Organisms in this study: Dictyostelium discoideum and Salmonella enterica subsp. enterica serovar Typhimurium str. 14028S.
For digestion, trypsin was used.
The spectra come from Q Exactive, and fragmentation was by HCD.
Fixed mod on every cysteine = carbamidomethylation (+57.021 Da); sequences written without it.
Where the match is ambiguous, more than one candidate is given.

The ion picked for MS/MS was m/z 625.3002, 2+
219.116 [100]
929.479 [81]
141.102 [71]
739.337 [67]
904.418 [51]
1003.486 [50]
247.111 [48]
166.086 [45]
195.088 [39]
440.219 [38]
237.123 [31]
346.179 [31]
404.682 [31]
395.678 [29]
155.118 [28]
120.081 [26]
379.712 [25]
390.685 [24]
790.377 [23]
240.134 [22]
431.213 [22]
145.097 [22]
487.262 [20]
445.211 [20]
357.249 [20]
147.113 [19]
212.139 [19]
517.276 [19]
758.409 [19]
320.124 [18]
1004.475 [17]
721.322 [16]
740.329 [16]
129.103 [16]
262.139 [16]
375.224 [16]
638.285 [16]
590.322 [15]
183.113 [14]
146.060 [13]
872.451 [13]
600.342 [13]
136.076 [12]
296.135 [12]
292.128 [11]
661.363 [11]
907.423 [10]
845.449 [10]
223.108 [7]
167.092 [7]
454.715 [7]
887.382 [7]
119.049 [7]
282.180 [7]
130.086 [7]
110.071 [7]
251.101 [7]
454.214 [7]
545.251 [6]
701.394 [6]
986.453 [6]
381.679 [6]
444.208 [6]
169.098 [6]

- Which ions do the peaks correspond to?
  147.113 [y(1) +K] | 357.249 [y(3) +PI] | 517.276 [y(4) +C] | 790.377 [y(7) +GTD] | 904.418 [y(8) +N] | 1003.486 [y(9) +V] | 247.111 [b(2) +M[Oxidation]V] | 346.179 [b(3) +V] | 129.103 [y(1)-H2O] | 130.086 [y(1)-NH3] | 986.453 [y(9)-NH3] | 183.113 [b(2)-CH4SO] | 282.180 [b(3)-CH4SO] | 219.116 [a(2)]

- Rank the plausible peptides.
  {"M[Oxidation]VVNGTDCPIK": 0.99}

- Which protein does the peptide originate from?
  Fructose-bisphosphate aldolase (fba, Q86A67, Dictyostelium discoideum), residues 228 to 238.